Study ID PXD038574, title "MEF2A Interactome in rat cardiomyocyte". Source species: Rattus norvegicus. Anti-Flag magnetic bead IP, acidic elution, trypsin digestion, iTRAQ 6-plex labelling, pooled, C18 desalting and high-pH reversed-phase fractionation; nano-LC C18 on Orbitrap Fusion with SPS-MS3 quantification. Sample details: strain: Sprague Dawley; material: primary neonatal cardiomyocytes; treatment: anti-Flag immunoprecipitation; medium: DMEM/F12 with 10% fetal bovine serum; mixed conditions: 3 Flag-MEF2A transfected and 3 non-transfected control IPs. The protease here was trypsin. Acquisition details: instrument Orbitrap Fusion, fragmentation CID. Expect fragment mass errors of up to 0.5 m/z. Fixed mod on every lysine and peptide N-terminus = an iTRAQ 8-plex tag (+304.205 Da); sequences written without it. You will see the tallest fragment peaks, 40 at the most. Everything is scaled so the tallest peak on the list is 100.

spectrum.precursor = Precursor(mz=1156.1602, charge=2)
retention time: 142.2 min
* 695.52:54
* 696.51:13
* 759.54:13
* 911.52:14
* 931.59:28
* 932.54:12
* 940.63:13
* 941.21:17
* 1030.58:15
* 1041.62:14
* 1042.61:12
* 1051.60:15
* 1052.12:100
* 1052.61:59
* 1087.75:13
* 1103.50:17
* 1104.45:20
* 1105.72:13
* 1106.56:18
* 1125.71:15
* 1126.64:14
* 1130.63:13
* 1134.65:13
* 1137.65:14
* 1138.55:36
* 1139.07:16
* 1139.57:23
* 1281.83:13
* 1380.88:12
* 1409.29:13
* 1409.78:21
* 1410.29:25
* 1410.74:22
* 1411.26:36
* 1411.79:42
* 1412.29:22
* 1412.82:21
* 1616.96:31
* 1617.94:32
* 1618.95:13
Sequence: EILVGDVGVTITDPFK - 90%
PTMs: only the fixed ones
Elemental formula: C92[13C]14H175N23[15N]2O31
Explained intensity: 29%
Order taken from the database: E1-V4, G5-D6, T10-I11, T12-D13, P14-K16
Ion assignments:
  695.52 y_3
  911.52 y_5
  1125.71 y_7
  1281.83 y_9
  1380.88 y_10
  759.54 b_4
  931.59 b_6
  1030.58 b_7
  1087.75 b_8
  1616.96 b_13
  696.51 y_3 M+1
  932.54 b_6 M+1
  1617.94 b_13 M+1